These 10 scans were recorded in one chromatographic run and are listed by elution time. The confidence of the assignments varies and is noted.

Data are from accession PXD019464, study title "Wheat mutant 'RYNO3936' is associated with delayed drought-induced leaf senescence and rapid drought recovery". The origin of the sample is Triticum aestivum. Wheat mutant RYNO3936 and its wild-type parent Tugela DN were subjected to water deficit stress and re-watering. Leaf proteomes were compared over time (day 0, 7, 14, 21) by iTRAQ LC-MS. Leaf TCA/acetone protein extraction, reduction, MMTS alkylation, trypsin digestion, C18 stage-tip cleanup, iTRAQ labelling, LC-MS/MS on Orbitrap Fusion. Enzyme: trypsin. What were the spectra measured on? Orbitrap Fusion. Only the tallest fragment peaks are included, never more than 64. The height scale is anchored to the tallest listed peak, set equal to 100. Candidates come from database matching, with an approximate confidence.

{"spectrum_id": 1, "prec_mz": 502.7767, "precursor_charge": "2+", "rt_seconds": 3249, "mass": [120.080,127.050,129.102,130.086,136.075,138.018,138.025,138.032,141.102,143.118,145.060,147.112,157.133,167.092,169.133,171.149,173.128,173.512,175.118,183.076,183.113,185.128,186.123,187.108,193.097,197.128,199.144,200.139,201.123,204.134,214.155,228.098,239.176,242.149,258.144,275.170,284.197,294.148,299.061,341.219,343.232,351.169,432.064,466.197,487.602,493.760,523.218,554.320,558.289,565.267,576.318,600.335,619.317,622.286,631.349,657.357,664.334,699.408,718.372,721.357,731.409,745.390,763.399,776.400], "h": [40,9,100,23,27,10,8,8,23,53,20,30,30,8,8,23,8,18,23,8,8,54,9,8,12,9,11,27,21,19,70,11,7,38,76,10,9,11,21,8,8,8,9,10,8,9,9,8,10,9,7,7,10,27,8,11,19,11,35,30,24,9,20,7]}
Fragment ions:
147.112 → y1
294.148 → y2
466.197 → y4
565.267 → y5
664.334 → y6
763.399 → y7
242.149 → b2
341.219 → b3
129.102 → y1-H2O
130.086 → y1-NH3
600.335 → y6-CH4SO
699.408 → y7-CH4SO
745.390 → y7-H2O
214.155 → a2
Peptide call: (+57.02)-ALVVVGDM(+15.99)K
Confidence: moderate
Observed mass: 1003.539 Da

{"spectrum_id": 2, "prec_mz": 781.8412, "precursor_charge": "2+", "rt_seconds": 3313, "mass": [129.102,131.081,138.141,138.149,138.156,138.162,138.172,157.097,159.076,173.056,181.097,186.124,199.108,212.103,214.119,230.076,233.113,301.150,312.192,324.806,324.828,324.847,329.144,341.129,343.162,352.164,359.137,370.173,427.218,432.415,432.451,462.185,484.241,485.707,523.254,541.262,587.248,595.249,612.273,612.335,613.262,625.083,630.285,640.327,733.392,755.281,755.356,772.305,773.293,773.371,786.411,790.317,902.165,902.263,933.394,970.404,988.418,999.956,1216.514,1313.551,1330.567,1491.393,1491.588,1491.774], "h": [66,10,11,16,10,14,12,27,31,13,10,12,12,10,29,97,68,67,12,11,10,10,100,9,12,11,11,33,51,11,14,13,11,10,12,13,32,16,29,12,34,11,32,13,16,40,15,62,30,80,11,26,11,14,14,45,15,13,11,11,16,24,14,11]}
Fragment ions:
233.113 → y2
462.185 → y5
773.371 → y8
933.394 → y9
159.076 → b2
630.285 → b7
790.317 → b8
988.418 → b10
1216.514 → b12
1330.567 → b14
329.144 → y4-H2O
755.356 → y8-H2O
370.173 → b5-H2O
612.273 → b7-H2O
613.262 → b7-NH3
772.305 → b8-H2O
773.293 → b8-NH3
970.404 → b10-H2O
1313.551 → b14-NH3
131.081 → a2
129.102 → int GV-CO
157.097 → int GV
173.056 → int DG
181.097 → int PT-H2O
199.108 → int PT
214.119 → int GGV
230.076 → int DGG
312.192 → int PTI
341.129 → int C(+57.02)PT-H2O
343.162 → int IDGG
359.137 → int C(+57.02)PT
427.218 → int PTID
484.241 → int PTIDG
541.262 → int PTIDGG
Peptide call: GTGTANQC(+57.02)PTIDGGVD
Confidence: strong
Matched intensity: 68%
Observed mass: 1561.668 Da

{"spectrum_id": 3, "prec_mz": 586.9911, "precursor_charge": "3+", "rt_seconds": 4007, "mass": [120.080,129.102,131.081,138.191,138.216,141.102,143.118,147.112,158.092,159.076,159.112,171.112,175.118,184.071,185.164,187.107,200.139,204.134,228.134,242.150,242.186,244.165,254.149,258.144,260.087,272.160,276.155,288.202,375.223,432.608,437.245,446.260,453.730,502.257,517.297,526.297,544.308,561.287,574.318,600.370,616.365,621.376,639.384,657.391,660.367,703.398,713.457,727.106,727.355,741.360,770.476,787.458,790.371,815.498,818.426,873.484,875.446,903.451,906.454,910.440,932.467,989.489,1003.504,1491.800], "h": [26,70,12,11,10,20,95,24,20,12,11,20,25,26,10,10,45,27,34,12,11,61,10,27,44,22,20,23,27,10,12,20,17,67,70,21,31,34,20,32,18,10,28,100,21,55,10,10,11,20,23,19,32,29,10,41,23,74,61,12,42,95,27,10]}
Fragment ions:
147.112 → y1
276.155 → y2
375.223 → y3
446.260 → y4
517.297 → y5
616.365 → y6
703.398 → y7
818.426 → y8
875.446 → y9
932.467 → y10
989.489 → y11
544.308 → b5
657.391 → b6
770.476 → b7
129.102 → y1-H2O
258.144 → y2-H2O
526.297 → b5-H2O
639.384 → b6-H2O
228.134 → int IGG
242.150 → int VAA
260.087 → int GDS
Peptide call: (+57.02)-KGVTTIIGGGDSVAAVEK
Confidence: weak
Observed mass: 1757.951 Da

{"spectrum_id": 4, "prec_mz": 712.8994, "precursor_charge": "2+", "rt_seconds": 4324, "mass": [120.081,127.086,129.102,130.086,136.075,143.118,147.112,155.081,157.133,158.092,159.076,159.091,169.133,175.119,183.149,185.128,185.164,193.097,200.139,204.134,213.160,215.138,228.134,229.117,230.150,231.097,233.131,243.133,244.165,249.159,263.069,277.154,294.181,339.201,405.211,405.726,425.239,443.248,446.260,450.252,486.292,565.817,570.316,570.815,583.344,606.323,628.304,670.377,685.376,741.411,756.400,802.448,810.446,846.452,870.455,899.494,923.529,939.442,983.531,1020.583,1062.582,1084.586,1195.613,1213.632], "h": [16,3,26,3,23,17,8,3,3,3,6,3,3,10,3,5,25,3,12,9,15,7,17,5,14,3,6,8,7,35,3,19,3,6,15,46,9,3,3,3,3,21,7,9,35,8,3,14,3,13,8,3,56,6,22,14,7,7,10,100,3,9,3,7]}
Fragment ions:
175.119 → y1
810.446 → y8
405.726 → y8(2+)
923.529 → y9
1020.583 → y10
277.154 → b2
405.211 → b3
158.092 → y1-NH3
565.817 → y11-H2O(2+)
249.159 → a2
339.201 → int LQP
136.075 → immonium Y
Peptide call: YLQPLPPAEAAVR
Confidence: moderate
Observed mass: 1423.784 Da

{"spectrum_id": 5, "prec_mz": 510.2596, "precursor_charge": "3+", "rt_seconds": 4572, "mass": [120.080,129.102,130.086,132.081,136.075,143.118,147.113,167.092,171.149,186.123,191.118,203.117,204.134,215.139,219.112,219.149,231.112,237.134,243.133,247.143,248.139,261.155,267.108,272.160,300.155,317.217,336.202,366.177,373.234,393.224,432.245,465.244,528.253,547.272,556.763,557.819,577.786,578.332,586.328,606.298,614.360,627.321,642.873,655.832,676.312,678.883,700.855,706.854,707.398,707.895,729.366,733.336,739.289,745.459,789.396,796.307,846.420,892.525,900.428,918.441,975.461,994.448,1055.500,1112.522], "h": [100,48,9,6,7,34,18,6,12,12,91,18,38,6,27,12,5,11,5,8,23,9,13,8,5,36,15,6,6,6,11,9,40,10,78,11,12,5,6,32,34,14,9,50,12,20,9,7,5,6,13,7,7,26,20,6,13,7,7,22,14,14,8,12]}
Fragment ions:
147.113 → y1
204.134 → y2
317.217 → y3
432.245 → y4
547.272 → y5
676.312 → y6
789.396 → y7
918.441 → y8
1112.522 → y9
556.763 → y9(2+)
606.298 → y10(2+)
655.832 → y11(2+)
729.366 → y12(2+)
219.112 → b2
129.102 → y1-H2O
130.086 → y1-NH3
186.123 → y2-H2O
900.428 → y8-H2O
191.118 → a2
215.139 → int EL-CO
219.149 → int FV-CO
243.133 → int EL
247.143 → int FV
393.224 → int VVH(+57.02)
120.080 → immonium F
Peptide call: AFVVH(+57.02)ELEDDLGK
Confidence: moderate
Observed mass: 1527.757 Da

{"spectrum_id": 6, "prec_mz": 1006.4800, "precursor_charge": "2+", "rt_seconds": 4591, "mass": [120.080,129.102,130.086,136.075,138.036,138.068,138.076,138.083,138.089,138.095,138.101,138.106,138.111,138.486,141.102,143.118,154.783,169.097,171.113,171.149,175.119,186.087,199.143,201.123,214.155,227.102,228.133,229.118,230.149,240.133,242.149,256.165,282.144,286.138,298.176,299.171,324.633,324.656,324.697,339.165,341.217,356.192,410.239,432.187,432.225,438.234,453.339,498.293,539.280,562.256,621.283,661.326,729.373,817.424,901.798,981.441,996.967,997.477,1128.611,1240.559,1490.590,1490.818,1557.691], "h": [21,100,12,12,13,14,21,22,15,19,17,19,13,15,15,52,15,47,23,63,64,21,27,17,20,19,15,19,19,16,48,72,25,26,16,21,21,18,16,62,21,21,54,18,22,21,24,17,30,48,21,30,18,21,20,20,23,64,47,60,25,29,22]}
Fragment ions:
175.119 → y1
562.256 → y5
661.326 → y6
1240.559 → y11
186.087 → b2
299.171 → b3
356.192 → b4
282.144 → b3-NH3
339.165 → b4-NH3
438.234 → b5-NH3
539.280 → b6-NH3
996.967 → precursor-H2O(2+)
228.133 → int GLG
120.080 → immonium F
136.075 → immonium Y
997.477 → precursor-H2O(2+)+i
Peptide call: QGLGVTGGTPYGFDVGNSER selected as M+1
Confidence: strong
Matched intensity: 30%
Observed mass: 2010.945 Da (M+1 peak)

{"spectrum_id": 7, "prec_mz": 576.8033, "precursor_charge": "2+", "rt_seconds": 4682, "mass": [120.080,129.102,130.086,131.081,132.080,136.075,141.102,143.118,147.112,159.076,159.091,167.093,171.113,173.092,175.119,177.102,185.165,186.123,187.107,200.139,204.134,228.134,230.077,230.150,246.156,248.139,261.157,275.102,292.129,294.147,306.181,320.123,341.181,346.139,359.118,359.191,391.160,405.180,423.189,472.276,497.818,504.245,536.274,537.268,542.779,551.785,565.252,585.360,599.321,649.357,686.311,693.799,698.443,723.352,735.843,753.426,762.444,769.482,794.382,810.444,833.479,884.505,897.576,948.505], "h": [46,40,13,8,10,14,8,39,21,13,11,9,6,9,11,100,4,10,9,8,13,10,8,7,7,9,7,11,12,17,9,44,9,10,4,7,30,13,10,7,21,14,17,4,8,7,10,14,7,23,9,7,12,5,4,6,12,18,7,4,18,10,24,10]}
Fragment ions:
147.112 → y1
294.147 → y2
423.189 → y3
536.274 → y4
649.357 → y5
762.444 → y6
833.479 → y7
948.505 → y8
320.123 → b2
391.160 → b3
504.245 → b4
129.102 → y1-H2O
130.086 → y1-NH3
230.150 → y2-CH4SO
359.191 → y3-CH4SO
405.180 → y3-H2O
472.276 → y4-CH4SO
585.360 → y5-CH4SO
698.443 → y6-CH4SO
769.482 → y7-CH4SO
884.505 → y8-CH4SO
599.321 → b5-H2O
177.102 → a1
292.129 → a2
120.080 → immonium F
Peptide call: (+57.02)-FDALLIEM(+15.99)K
Confidence: strong
Matched intensity: 58%
Observed mass: 1151.592 Da

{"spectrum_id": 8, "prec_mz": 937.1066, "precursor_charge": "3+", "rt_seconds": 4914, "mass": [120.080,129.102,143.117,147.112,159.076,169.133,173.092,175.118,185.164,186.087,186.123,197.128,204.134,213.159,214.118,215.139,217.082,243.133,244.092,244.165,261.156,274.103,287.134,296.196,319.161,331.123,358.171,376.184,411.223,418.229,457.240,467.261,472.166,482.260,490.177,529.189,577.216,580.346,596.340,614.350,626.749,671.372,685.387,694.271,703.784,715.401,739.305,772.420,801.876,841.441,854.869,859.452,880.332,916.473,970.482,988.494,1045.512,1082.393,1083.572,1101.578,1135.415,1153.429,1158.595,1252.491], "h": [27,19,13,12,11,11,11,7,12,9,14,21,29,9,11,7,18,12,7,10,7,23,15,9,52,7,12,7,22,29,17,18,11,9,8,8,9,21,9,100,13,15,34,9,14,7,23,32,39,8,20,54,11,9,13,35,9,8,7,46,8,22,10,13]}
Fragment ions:
147.112 → y1
204.134 → y2
319.161 → y3
418.229 → y4
614.350 → y6
685.387 → y7
772.420 → y8
859.452 → y9
988.494 → y10
1101.578 → y11
217.082 → b2
490.177 → b5
694.271 → b7
880.332 → b8
1082.393 → b10
1153.429 → b11
1252.491 → b12
129.102 → y1-H2O
186.123 → y2-H2O
596.340 → y6-H2O
841.441 → y9-H2O
970.482 → y10-H2O
1083.572 → y11-H2O
472.166 → b5-H2O
529.189 → b6-H2O
1135.415 → b11-H2O
159.076 → int SA
169.133 → int PV-CO
173.092 → int AT
185.164 → int VL-CO
186.087 → int AN
197.128 → int PV
213.159 → int VL
214.118 → int NV
215.139 → int LE-CO
243.133 → int LE
244.092 → int EGG
274.103 → int E(+57.02)S
287.134 → int TAN
296.196 → int PVV
331.123 → int SEGG
358.171 → int ATAN
411.223 → int PVVD
120.080 → immonium F
Peptide call: TDSEGGFE(+57.02)SDAVATANVLESSAPVVDGK
Confidence: weak
Close rivals: TDSE(+57.02)GGFESDAVATANVLESSAPVVDGK - very weak; TD(+57.02)SEGGFESDAVATANVLESSAPVVDGK - very weak; (+57.02)-TDSEGGFESDAVATANVLESSAPVVDGK - very weak
Observed mass: 2808.298 Da

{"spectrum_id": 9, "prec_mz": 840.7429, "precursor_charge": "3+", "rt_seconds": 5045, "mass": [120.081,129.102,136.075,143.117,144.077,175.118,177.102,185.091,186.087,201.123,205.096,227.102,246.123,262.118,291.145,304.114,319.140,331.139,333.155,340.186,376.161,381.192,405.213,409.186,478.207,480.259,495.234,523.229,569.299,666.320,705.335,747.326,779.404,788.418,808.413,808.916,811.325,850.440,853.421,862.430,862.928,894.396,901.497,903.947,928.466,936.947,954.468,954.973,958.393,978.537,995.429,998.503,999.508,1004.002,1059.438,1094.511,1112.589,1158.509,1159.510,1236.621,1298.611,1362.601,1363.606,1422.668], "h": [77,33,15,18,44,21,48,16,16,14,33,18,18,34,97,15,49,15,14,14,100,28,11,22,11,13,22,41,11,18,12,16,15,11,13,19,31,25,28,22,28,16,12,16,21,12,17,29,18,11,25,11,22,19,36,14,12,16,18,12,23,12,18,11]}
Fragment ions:
175.118 → y1
666.320 → y5
779.404 → y6
850.440 → y7
978.537 → y8
862.430 → y15(2+)
205.096 → b2
262.118 → b3
409.186 → b4
853.421 → y15-H2O(2+)
177.102 → a2
381.192 → a4
405.213 → int GFVT
120.081 → immonium F
862.928 → y15(2+)+i
Peptide call: GFGFVTM(+57.02)STIEEADKAIETFNR
Confidence: very weak
Close rivals: (+57.02)-GFGFVTMSTIEEADKAIETFNR - very weak
Observed mass: 2519.207 Da

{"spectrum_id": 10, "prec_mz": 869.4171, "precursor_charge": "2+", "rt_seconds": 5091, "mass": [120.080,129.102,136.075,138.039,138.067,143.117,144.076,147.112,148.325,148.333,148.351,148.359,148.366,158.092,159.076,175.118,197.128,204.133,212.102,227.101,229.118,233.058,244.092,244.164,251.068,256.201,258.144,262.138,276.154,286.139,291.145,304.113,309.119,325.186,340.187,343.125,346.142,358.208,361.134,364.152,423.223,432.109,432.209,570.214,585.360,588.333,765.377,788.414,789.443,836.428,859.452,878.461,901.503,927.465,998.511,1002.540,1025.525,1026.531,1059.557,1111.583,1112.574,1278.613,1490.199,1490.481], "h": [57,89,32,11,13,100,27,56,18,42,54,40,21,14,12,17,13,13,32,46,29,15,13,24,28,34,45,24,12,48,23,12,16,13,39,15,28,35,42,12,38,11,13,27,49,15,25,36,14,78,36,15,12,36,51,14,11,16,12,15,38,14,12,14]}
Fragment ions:
147.112 → y1
588.333 → y6
788.414 → y8
859.452 → y9
1059.557 → y11
304.113 → b3
129.102 → y1-H2O
Peptide call: STDVEM(+15.99)TVAEAIDAAAK
Confidence: moderate
Observed mass: 1736.820 Da